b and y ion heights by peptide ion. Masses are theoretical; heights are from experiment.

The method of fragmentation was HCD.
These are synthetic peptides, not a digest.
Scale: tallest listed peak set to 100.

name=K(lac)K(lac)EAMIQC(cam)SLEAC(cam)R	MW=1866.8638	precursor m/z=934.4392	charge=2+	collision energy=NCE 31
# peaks
peak(175.1190, 59.13) (y1)
peak(401.2395, 100.00) (b2)
peak(448.1917, 4.08) (y7^2+)
peak(487.2548, 12.50) (b7^2+)
peak(601.3192, 59.28) (b4)
peak(732.3597, 15.39) (b5)
peak(767.3680, 3.41) (b12^2+)
peak(834.3811, 4.20) (y13^2+)
peak(845.4437, 2.39) (b6)
peak(847.3834, 25.81) (b13^2+)
peak(1023.4346, 1.58) (y8)
peak(1136.5187, 1.60) (y9)
peak(1267.5592, 3.08) (y10)
peak(1462.6917, 2.41) (b11)

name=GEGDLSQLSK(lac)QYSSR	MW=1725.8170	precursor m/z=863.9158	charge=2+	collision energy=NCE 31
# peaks
peak(175.1190, 11.58) (y1)
peak(187.0713, 36.16) (b2)
peak(244.0928, 10.30) (b3)
peak(262.1510, 15.14) (y2)
peak(349.1830, 31.40) (y3)
peak(359.1198, 35.18) (b4)
peak(464.2302, 1.44) (y7^2+)
peak(472.2038, 21.23) (b5)
peak(512.2463, 32.57) (y4)
peak(520.7722, 0.71) (y8^2+)
peak(559.2358, 9.50) (b6)
peak(608.2962, 0.55) (b11^2+)
peak(628.3175, 2.08) (y10^2+)
peak(640.3049, 40.67) (y5)
peak(684.8595, 2.57) (y11^2+)
peak(687.2944, 4.86) (b7)
peak(742.3730, 0.52) (y12^2+)
peak(800.3785, 5.94) (b8)
peak(840.4210, 33.35) (y6)
peak(887.4105, 0.95) (b9)
peak(927.4531, 100.00) (y7)
peak(1040.5371, 65.53) (y8)
peak(1087.5266, 2.19) (b10)
peak(1168.5957, 44.43) (y9)
peak(1215.5852, 0.29) (b11)
peak(1255.6277, 74.12) (y10)
peak(1368.7118, 9.55) (y11)
peak(1378.6486, 1.27) (b12)
peak(1483.7388, 0.96) (y12)
peak(1540.7601, 4.12) (y13)

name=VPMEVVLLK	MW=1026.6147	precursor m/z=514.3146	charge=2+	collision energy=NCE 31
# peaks
peak(147.1128, 29.32) (y1)
peak(197.1284, 16.46) (b2)
peak(260.1969, 7.09) (y2)
peak(286.2125, 2.57) (y5^2+)
peak(373.2809, 7.21) (y3)
peak(416.2541, 3.71) (y7^2+)
peak(457.2115, 15.12) (b4)
peak(464.7804, 100.00) (y8^2+)
peak(472.3493, 3.64) (y4)
peak(556.2800, 14.28) (b5)
peak(571.4178, 9.99) (y5)
peak(655.3484, 3.07) (b6)
peak(700.4603, 27.93) (y6)
peak(768.4324, 2.26) (b7)
peak(831.5009, 32.50) (y7)
peak(881.5165, 0.88) (b8)
peak(928.5536, 15.92) (y8)

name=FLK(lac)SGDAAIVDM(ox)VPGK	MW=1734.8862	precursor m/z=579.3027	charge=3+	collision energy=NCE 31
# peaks
peak(147.1128, 13.48) (y1)
peak(204.1343, 8.37) (y2)
peak(261.1598, 3.42) (b2)
peak(274.1490, 0.58) (y5^2+)
peak(301.1870, 100.00) (y3)
peak(360.6818, 1.44) (b6^2+)
peak(381.1967, 4.19) (y7^2+)
peak(396.2003, 5.67) (b7^2+)
peak(400.2554, 10.86) (y4)
peak(431.7189, 2.02) (b8^2+)
peak(437.7388, 3.16) (y8^2+)
peak(461.2758, 16.50) (b3)
peak(473.2573, 1.95) (y9^2+)
peak(488.2609, 5.40) (b9^2+)
peak(537.7951, 0.55) (b10^2+)
peak(547.2908, 12.23) (y5)
peak(548.3079, 5.60) (b4)
peak(566.2894, 0.57) (y11^2+)
peak(595.3086, 0.73) (b11^2+)
peak(662.3178, 52.15) (y6)
peak(720.3563, 13.07) (b6)
peak(738.3741, 1.73) (y14^2+)
peak(761.3862, 51.90) (y7)
peak(791.3934, 17.93) (b7)
peak(862.4305, 20.50) (b8)
peak(874.4703, 12.83) (y8)
peak(945.5074, 32.45) (y9)
peak(975.5146, 2.54) (b9)
peak(1336.6454, 0.22) (b12)

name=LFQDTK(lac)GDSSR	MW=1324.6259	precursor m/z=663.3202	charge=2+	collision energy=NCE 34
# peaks
peak(175.1190, 20.18) (y1)
peak(261.1598, 19.30) (b2)
peak(262.1510, 6.27) (y2)
peak(349.1830, 40.11) (y3)
peak(389.2183, 6.77) (b3)
peak(411.7012, 7.62) (y7^2+)
peak(464.2100, 9.14) (y4)
peak(504.2453, 3.69) (b4)
peak(521.2314, 87.99) (y5)
peak(533.2440, 3.86) (y9^2+)
peak(606.7782, 4.51) (y10^2+)
peak(721.3475, 36.89) (y6)
peak(822.3952, 71.44) (y7)
peak(862.4305, 14.26) (b7)
peak(937.4221, 100.00) (y8)
peak(1065.4807, 90.23) (y9)
peak(1212.5491, 12.02) (y10)